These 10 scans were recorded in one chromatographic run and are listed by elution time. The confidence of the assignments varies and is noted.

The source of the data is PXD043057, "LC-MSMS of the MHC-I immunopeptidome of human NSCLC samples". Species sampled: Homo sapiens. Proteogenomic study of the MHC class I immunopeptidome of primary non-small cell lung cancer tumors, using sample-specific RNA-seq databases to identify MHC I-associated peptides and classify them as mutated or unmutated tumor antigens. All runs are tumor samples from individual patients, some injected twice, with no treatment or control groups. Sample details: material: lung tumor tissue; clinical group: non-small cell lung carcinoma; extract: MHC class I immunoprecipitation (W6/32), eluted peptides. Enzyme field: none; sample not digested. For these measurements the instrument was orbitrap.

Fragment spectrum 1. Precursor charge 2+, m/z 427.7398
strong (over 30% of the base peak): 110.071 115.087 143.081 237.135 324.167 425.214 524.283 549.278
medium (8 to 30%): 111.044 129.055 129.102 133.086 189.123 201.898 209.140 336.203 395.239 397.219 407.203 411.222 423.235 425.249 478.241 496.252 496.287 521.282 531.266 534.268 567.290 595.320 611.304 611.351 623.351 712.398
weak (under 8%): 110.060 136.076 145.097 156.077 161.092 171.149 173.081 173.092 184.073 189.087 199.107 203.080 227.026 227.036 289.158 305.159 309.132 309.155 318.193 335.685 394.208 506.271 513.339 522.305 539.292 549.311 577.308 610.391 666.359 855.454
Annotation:
ion	m/z
y(2) +VA	189.123
y(4) +HV	425.249
y(6) +SV	611.351
y(7) +T	712.398
b(2) +AA	143.081
b(6)	567.290
b(7) +V	666.359
b(6)-H2O	549.278
a(2)	115.087
a(6)	539.292
internal SVH	324.167
internal VHV	336.203
internal SVHV	423.235
internal TSVH	425.214
Imm-H	110.071
Peptide: AATSVHVVA (80%)

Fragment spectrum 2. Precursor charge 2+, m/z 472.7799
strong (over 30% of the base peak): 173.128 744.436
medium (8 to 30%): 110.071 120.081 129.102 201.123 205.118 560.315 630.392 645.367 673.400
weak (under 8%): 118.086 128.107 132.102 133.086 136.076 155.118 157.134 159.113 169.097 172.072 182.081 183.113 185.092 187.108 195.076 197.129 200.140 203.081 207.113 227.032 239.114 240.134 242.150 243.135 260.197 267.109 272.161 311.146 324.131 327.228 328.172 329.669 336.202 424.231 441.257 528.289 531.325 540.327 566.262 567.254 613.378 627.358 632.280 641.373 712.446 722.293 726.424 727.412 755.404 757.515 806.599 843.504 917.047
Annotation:
ion	m/z
y(1) +V	118.086
y(2) +S	205.118
y(6)	630.392
y(7) +N	744.436
y(8) +V	843.504
b(2) +TV	201.123
b(5) +NGR	528.289
b(6) +L	641.373
y(2)-H2O	187.108
y(7)-H2O	726.424
y(7)-NH3	727.412
b(2)-H2O	183.113
a(2)	173.128
a(6)	613.378
internal NG	172.072
internal NGR	328.172
internal NGRL	441.257
Peptide: TVNGRLVSV (98%)
Organism: Homo sapiens | Order not shown by the fragments: G4-R5

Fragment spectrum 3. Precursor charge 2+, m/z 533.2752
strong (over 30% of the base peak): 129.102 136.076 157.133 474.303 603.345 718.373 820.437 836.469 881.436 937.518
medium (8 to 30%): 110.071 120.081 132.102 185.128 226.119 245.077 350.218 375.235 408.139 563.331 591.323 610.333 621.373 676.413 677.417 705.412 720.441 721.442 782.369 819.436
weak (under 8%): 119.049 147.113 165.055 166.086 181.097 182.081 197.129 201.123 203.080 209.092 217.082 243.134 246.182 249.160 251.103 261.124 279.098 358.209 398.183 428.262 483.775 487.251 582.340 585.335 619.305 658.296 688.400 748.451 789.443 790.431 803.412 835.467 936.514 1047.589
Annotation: -
Peptide: not identified

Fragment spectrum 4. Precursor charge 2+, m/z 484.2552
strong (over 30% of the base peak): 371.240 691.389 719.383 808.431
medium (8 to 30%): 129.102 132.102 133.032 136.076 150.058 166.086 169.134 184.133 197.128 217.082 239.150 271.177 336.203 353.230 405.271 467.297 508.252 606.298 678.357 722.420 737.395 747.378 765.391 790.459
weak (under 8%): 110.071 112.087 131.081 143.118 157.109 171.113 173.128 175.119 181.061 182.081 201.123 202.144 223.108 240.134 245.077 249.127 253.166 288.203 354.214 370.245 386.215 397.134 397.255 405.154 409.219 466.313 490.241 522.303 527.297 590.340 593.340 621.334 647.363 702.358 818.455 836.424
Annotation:
ion	m/z
y(1) +M	150.058
y(2) +V	249.127
b(3) +TQR	386.215
b(5) +YG	606.298
b(6) +L	719.383
b(7) +V	818.455
b(6)-NH3	702.358
a(6)	691.389
a(7)	790.459
Imm-R-NH3	112.087
Imm-Y	136.076
Peptide: TQRYGLVM (65%)

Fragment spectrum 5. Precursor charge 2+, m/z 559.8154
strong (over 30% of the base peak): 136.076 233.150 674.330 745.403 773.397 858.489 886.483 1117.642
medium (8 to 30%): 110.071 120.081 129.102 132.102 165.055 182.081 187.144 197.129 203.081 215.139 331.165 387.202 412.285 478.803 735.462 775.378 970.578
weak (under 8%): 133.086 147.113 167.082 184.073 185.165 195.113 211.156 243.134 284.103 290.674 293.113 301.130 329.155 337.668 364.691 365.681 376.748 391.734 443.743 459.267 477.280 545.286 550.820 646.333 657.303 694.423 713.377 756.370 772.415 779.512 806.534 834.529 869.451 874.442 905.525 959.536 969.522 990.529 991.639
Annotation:
ion	m/z
y(1) +L	132.102
y(2) +T	233.150
y(8)	990.529
b(4)	545.286
b(5) +E	674.330
b(5)(2+)	337.668
b(6) +V	773.397
b(6)(2+)	387.202
b(7) +I	886.483
b(7)(2+)	443.743
y(2)-H2O	215.139
b(5)-NH3	657.303
b(5)-NH3(2+)	329.155
b(6)-NH3	756.370
b(7)-NH3	869.451
b(8)-H2O	969.522
a(5)	646.333
a(6)	745.403
a(7)	858.489
Peptide: KMREEVITL (95%)
Organism: Homo sapiens | Order not shown by the fragments: M2-E4

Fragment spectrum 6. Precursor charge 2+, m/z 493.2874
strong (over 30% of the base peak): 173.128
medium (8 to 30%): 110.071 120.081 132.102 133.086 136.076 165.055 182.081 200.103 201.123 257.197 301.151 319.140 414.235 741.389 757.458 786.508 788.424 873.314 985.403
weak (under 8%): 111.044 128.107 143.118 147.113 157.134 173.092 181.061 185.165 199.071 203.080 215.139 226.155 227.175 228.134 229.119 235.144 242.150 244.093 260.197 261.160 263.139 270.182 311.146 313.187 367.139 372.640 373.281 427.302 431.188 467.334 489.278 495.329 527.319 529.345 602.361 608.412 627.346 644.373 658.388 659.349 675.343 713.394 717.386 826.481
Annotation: -
Peptide: unassigned

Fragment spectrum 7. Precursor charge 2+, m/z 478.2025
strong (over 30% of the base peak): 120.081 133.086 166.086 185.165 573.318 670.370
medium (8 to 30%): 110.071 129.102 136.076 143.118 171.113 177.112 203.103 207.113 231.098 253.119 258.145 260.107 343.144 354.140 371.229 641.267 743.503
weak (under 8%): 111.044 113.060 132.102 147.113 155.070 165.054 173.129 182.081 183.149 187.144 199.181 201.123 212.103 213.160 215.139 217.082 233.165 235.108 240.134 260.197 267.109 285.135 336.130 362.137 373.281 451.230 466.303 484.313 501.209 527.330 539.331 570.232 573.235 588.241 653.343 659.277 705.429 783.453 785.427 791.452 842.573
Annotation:
ion	m/z
y(1) +F	166.086
b(2) +SE	217.082
b(3) +H	354.140
b(4) +F	501.209
b(5) +S	588.241
b(6) +A	659.277
b(3)-H2O	336.130
b(5)-H2O	570.232
b(6)-H2O	641.267
Imm-H	110.071
Imm-F	120.081
Peptide: SEHFSAMF (95%)
Organism: Homo sapiens | Order not shown by the fragments: S1-E2

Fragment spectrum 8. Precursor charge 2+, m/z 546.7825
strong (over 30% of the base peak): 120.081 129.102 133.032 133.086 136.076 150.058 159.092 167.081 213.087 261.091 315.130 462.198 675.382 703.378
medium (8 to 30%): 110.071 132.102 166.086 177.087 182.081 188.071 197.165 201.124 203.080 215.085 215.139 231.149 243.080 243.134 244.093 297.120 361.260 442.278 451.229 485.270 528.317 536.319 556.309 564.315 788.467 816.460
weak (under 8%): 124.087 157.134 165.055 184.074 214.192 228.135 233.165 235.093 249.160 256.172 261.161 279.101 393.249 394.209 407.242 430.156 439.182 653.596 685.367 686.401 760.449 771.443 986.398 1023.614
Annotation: -
Peptide: unidentified

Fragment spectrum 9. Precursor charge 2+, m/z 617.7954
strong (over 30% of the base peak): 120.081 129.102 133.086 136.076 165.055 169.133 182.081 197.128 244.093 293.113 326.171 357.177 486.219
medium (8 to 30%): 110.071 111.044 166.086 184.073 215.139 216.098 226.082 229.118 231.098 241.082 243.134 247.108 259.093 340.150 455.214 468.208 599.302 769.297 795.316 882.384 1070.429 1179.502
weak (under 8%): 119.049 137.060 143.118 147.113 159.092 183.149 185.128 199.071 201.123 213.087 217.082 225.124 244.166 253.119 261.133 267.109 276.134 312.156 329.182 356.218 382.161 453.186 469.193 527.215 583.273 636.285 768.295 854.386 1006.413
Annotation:
ion	m/z
y(1) +Y	182.081
y(5)	636.285
b(2) +NE	244.093
b(3) +L	357.177
b(4) +E	486.219
b(5) +I	599.302
y(2)-H2O	293.113
b(2)-H2O	226.082
b(3)-NH3	340.150
b(4)-H2O	468.208
b(4)-NH3	469.193
a(2)	216.098
a(3)	329.182
internal PV-CO	169.133
internal PV	197.128
internal VE-CO	201.123
internal EL-CO	215.139
internal EL-H2O	225.124
internal VE	229.118
internal EE-CO	231.098
internal EE-H2O	241.082
internal EL	243.134
internal EE	259.093
internal PVE	326.171
internal LEI	356.218
internal PVEE	455.214
Imm-Y	136.076
Peptide: NELEIPVEEY (90%)
Organism: Homo sapiens | Order not shown by the fragments: N1-E2, P6-E9

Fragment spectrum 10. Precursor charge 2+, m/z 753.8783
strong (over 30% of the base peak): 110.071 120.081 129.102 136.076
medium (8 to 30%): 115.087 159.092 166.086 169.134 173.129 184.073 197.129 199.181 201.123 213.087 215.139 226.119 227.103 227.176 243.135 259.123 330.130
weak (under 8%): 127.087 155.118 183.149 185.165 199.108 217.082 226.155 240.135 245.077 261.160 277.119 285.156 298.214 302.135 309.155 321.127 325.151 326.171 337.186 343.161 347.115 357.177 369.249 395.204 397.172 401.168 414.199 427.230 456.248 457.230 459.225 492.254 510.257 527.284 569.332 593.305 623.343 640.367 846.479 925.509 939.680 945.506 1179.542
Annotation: -
Peptide: none found